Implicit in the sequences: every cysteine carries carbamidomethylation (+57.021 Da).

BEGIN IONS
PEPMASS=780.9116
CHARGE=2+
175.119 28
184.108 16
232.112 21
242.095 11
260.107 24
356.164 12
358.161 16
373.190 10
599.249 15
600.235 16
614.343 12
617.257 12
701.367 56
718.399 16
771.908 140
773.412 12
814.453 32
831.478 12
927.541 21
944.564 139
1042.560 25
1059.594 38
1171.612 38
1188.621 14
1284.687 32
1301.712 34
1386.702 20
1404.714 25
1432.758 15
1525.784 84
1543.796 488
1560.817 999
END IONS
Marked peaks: y1 = 175.119 | a2 = 232.112 | b2-H2O = 242.095 | b2 = 260.107 | b3-NH3 = 356.164 | int. IED = 358.161 | b3 = 373.190 | b5-H2O = 599.249 | b5-NH3 = 600.235 | y5-NH3 = 614.343 | b5 = 617.257 | y6-NH3 = 701.367 | y6 = 718.399 | precursor-H2O(2+) = 771.908 | y7-NH3 = 814.453 | y7 = 831.478 | y8-NH3 = 927.541 | y8 = 944.564 | y9-NH3 = 1042.560 | y9 = 1059.594 | y10-NH3 = 1171.612 | y10 = 1188.621 | y11-NH3 = 1284.687 | y11 = 1301.712 | b12 = 1386.702 | y12 = 1432.758 | precursor = 1560.817
Candidate peptides:
- QMIEDLISSVNRR - confident
Chemical formula: C64H113N21O22S
Mass error: -0.2 ppm
Bonds covered: 8 of 12
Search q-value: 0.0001
Neutral mass: 1559.809 Da
Residues the ladder does not order: S8-R12

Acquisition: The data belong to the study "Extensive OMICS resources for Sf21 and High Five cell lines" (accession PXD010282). The study covers Spodoptera frugiperda and Trichoplusia ni. Recorded for this sample: strain: High Five; material: cells; extract: tryptic peptides, high pH reversed-phase prefractionated; method: MaxQuant Andromeda peak list, HCD FTMS. enzyme=trypsin. Note that fragments of known charge are reported as if singly charged.